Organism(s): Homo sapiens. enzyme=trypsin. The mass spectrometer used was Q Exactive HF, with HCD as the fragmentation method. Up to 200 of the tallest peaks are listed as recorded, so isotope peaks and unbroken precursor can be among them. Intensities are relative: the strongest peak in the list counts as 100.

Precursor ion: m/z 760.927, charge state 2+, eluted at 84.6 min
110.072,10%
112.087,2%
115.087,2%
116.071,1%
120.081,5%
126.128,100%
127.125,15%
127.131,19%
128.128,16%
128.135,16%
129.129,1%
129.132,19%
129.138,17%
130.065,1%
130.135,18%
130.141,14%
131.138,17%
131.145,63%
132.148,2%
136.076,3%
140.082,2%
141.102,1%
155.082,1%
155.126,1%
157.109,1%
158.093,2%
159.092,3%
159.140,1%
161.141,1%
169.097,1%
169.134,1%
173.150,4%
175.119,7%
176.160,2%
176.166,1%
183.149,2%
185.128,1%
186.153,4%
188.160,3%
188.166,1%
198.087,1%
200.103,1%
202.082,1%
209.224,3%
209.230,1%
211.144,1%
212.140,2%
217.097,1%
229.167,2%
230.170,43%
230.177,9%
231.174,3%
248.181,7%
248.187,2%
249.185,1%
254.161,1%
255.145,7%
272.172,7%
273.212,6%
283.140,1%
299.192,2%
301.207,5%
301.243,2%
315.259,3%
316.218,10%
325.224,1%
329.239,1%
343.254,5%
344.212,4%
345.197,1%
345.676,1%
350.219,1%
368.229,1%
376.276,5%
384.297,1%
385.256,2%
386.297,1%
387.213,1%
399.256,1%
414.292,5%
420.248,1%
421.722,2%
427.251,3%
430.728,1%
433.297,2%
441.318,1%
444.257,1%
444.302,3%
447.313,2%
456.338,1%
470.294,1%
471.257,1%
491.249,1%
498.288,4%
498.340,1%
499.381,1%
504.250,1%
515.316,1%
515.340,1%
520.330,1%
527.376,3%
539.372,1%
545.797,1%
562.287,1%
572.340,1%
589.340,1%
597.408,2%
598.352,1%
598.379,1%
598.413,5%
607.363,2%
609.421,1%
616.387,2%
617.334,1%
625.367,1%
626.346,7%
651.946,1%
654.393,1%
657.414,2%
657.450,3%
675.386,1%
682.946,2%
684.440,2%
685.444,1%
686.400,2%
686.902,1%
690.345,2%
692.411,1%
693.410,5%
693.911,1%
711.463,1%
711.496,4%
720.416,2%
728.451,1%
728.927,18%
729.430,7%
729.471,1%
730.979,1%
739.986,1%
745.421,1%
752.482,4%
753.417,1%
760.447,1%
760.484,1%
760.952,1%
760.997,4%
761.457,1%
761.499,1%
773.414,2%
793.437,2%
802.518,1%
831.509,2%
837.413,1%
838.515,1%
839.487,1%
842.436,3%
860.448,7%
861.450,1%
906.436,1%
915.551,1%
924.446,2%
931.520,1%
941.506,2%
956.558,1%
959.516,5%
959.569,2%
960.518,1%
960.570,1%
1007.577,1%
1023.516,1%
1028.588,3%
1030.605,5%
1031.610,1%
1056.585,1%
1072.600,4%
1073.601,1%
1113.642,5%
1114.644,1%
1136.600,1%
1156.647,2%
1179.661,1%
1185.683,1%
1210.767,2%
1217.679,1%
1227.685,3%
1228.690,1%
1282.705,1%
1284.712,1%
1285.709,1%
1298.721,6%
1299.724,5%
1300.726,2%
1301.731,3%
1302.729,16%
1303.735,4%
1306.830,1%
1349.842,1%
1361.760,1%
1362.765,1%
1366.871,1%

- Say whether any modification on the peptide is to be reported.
  Yep: a TMT 6/10/11-plex tag on the N-terminus and oxidation on M2.

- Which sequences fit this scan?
  (tmt)-NM(ox)AQFSVLLPR [99%]

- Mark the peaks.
  175.119: y1, 272.172: y2, 385.256: y3, 498.340: y4, 597.408: y5, 684.440: y6, 831.509: y7, 959.569: y8, 1030.605: y9, 344.212: b1, 491.249: b2, 562.287: b3, 690.345: b4, 837.413: b5, 924.446: b6, 1023.516: b7, 1136.600: b8, 157.109: y1-H2O, 158.093: y1-NH3, 254.161: y2-H2O, 255.145: y2-NH3, 368.229: y3-NH3, 1113.642: y10-CH4SO, 427.251: b2-CH4SO, 498.288: b3-CH4SO, 626.346: b4-CH4SO, 773.414: b5-CH4SO, 860.448: b6-CH4SO, 906.436: b6-H2O, 959.516: b7-CH4SO, 1072.600: b8-CH4SO, 1185.683: b9-CH4SO, 316.218: a1, 728.927: parent-CH4SO 2+, 112.087: immonium R-NH3, 120.081: immonium F, 230.170: cleaved tag, 126.128: reporter ion, 127.125: reporter ion, 127.131: reporter ion, 128.128: reporter ion, 128.135: reporter ion, 129.129: reporter ion, 129.132: reporter ion, 129.138: reporter ion, 130.135: reporter ion, 130.141: reporter ion, 131.138: reporter ion, 131.145: reporter ion, 132.148: reporter ion isotope, 231.174: cleaved tag isotope, 685.444: y6 isotope, 729.430: parent-CH4SO 2+ isotope, 861.450: b6-CH4SO isotope, 960.518: b7-CH4SO isotope, 960.570: y8 isotope, 1031.610: y9 isotope, 1073.601: b8-CH4SO isotope, 1114.644: y10-CH4SO isotope

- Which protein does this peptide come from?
  S-methyl-5'-thioadenosine phosphorylase (MTAP, Q13126), residues 272 to 282.

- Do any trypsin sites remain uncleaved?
  None.